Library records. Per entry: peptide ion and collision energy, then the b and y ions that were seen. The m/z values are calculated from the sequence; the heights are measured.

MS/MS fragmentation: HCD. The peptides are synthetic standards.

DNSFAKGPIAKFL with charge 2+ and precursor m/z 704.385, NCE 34
132.1019 6 y1
230.0771 100 b2
279.1703 91 y2
317.1092 70 b3
407.2653 46 y3
409.1956 3 b8^2
437.2815 4 y8^2
464.1776 18 b4
472.8000 2 y9^2
478.3024 18 y4
535.2147 29 b5
546.3342 3 y10^2
589.8502 5 y11^2
638.8379 36 b12^2
646.8717 4 y12^2
663.3097 5 b6
688.4392 9 y6
720.3311 30 b7
745.4607 21 y7
817.3839 6 b8
873.5557 20 y8
930.4680 25 b9
944.5928 22 y9
1001.5051 37 b10
1091.6611 11 y10
1129.6000 16 b11
1178.6932 6 y11

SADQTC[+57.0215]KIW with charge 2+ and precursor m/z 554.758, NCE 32
159.0764 66 b2
205.0972 100 y1
274.1034 27 b3
318.1812 10 y2
402.1619 7 b4
446.2762 14 y3
606.3068 26 y4
663.2403 10 b6
707.3545 28 y5
791.3352 21 b7
835.4131 6 y6
904.4193 59 b8
950.4400 18 y7

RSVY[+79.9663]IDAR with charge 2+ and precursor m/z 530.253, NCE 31
175.1190 8 y1
244.1404 3 b2
246.1561 100 y2
343.2088 2 b3
586.2385 3 b4
699.3226 3 b5
814.3495 63 b6
816.3652 2 y6
885.3866 4 b7
903.3972 5 y7

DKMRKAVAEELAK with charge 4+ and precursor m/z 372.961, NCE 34
147.1128 92 y1
166.1206 6 y3^2
218.1499 100 y2
244.1292 7 b2
300.8410 1 b8^3
320.1904 2 y9^3
330.1865 1 b5^2
331.2340 40 y3
343.8552 3 b9^3
365.7051 17 b6^2
372.2242 2 y10^3
375.1697 1 b3
386.8694 2 b10^3
415.2393 22 b7^2
448.2431 5 b12^3
450.7578 30 b8^2
460.2766 21 y4
515.2791 21 b9^2
531.2708 3 b4
579.8004 8 b10^2
589.3192 5 y5
659.3657 2 b5
660.3563 3 y6
730.4028 7 b6
829.4713 5 b7
830.4618 2 y8
900.5084 1 b8

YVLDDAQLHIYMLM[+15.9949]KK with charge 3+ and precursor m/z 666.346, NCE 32
147.1128 13 y1
263.1390 41 b2
275.2078 9 y2
422.2432 6 y3
535.3272 4 y4
540.2906 5 y8^2
596.8327 3 y9^2
660.8620 3 y10^2
666.3677 100 y5
696.3806 11 y11^2
753.8940 15 y12^2
811.4075 28 y13^2
829.4310 15 y6
867.9495 76 y14^2
917.4837 9 y15^2
918.4567 1 b8
942.5151 9 y7
1079.5740 15 y8
1192.6581 6 y9
1320.7167 2 y10

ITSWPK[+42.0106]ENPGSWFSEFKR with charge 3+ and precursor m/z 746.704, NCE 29
175.1190 5 y1
215.1390 11 b2
302.1711 3 b3
407.2163 2 y6^2
450.2823 2 y3
500.2560 2 y7^2
543.7720 2 y8^2
620.8091 7 y10^2
666.3569 9 y5
677.8306 3 y11^2
742.3519 1 y12^2
813.4254 10 y6
827.4046 6 y13^2
875.9310 100 y14^2
968.9706 8 y15^2
999.5047 6 y7
1012.4867 8 y16^2
1063.0105 4 y17^2
1086.5367 4 y8
1143.5582 3 y9
1240.6110 15 y10
1354.6538 6 y11
1483.6964 5 y12

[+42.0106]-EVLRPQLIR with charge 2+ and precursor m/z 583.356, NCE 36
175.1190 77 y1
271.1288 39 b2
288.2030 5 y2
313.7029 9 y5^2
384.2129 5 b3
391.7534 4 y6^2
401.2871 5 y3
448.2954 5 y7^2
496.3004 2 b8^2
497.8297 82 y8^2
529.3456 3 y4
540.3140 26 b4
626.3984 100 y5
991.5935 29 b8

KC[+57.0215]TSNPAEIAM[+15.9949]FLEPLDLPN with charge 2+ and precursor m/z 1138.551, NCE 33
133.0608 4 y1
230.1135 100 y2
343.1976 10 y3
536.7582 3 b10^2
591.2555 5 b5
610.2759 5 b11^2
668.3614 12 y6
683.8101 3 b12^2
759.3454 3 b7
797.4039 1 y7
888.3880 5 b8
1001.4720 6 b9
1072.5092 3 b10
1219.5446 2 b11

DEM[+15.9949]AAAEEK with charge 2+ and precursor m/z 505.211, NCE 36
147.1128 86 y1
245.0768 56 b2
276.1554 72 y2
392.1122 39 b3
405.1980 31 y3
476.2351 67 y4
547.2722 86 y5
618.3093 100 y6
765.3447 26 y7

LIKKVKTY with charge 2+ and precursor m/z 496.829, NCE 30
182.0812 20 y1
227.1754 30 b2
242.1863 6 b4^2
283.1288 28 y2
355.2704 3 b3
355.7680 13 b6^2
383.7447 75 y6^2
406.2918 31 b7^2
411.2238 15 y3
440.2867 39 y7^2
483.3653 6 b4
510.2922 17 y4
582.4337 19 b5
638.3872 43 y5
710.5287 12 b6
766.4822 100 y6
811.5764 4 b7
879.5662 10 y7

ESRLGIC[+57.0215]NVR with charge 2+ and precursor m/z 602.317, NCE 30
175.1190 25 y1
537.7955 100 y9^2
718.3665 38 y6
831.4506 25 y7

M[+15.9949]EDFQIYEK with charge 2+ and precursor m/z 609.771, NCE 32
147.1128 54 y1
276.1554 39 y2
277.0853 35 b2
392.1122 32 b3
414.2185 2 y6^2
439.2187 100 y3
539.1806 9 b4
552.3028 41 y4
667.2392 7 b5
680.3614 15 y5
780.3232 4 b6
827.4298 25 y6
942.4567 34 y7
1071.4993 11 y8